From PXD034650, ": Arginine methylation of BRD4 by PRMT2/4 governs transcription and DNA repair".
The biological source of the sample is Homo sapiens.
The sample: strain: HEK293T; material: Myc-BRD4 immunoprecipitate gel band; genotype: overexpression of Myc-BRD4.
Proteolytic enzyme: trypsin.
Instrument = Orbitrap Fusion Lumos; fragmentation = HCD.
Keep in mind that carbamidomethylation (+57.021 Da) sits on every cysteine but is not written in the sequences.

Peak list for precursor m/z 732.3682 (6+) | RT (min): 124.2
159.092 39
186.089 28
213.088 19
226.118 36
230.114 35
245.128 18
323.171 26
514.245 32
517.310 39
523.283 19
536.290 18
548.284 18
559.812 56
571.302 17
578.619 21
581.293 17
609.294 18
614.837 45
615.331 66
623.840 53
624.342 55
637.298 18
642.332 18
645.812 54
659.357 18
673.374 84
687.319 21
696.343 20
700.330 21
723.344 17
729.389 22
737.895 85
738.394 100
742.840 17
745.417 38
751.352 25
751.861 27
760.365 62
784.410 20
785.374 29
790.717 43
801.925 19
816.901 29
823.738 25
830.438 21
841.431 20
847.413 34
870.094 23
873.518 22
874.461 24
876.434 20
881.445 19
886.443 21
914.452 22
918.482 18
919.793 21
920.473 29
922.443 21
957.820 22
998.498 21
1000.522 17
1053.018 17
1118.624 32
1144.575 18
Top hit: NRKDIENQYETQITQIEHEVSSSGQEVQSSAKEVTQLR 0.90
Mass error: +4.0 ppm | Organism: Homo sapiens | Order not fixed by the main ion series: N1-Q8, T11-Q12, Q15-E19, S29-A31, E33-V34, T35-R38
Explained peaks: internal-GQ 186.089; internal-TQ 230.114; y4 517.310; y10++ 559.812; b14+++ 578.619; b9++ 581.293; y11-H2O++ 614.837; y11-NH3++ 615.331; y11++ 623.840; y11++ M+1 624.342; b10-NH3++ 637.298; b10++ 645.812; y12++ 673.374; b11-H2O++ 687.319; y13-NH3++ 729.389; y13++ 737.895; b6-H2O 738.394; y6 745.417; b12-H2O++ 751.352; b12-H2O++ M+1 751.861; b12++ 760.365; b19+++ 790.717; y14++ 801.925; b13++ 816.901; b20+++ 823.738; y15++ 830.438; y7 873.518; y25+++ 919.793; b15-H2O++ 922.443; b8 998.498; y10 1118.624